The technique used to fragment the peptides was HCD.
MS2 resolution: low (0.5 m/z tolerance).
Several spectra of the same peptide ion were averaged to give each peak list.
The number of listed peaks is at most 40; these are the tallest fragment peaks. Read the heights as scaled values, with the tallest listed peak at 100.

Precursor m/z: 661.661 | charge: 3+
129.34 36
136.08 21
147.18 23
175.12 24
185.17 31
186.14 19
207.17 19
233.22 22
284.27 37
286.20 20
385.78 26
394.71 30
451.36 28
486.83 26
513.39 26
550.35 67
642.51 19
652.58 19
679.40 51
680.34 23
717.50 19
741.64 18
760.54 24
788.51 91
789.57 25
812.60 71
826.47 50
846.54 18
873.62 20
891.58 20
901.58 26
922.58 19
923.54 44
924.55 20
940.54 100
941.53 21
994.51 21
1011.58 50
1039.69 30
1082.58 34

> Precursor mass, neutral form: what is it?
Evaluating 3 × (m/z − 1.00728) gives 1981.961 Da.

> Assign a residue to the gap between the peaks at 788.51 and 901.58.
Observed difference: 113.07. Matching residue: leucine or isoleucine (L/I). Residue mass: 113.08.

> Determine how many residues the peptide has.
19 residues in total.

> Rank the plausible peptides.
GRSPAFTALAANFESSSNR
Assignment confidence: confident, 99%

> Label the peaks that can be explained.
940.54 y8
788.51 b8
550.35 y5
679.40 y6
826.47 y7
1011.58 y9
284.27 b3-17
1082.58 y10
394.71 b8^2+
451.36 b9^2+ or b5-18
486.83 b10^2+
513.39 b11-18^2+
901.58 b9
789.57 b8 M+1
760.54 a8
175.12 y1
680.34 y6 M+1
941.53 y8 M+1
994.51 y9-17
717.50 b7 or b14^2+
922.58 y8-18

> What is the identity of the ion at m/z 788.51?
m/z 788.51 is b8: the first 8 residues (GRSPAFTA), charge 1+.

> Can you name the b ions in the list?
b8, b9 and b10.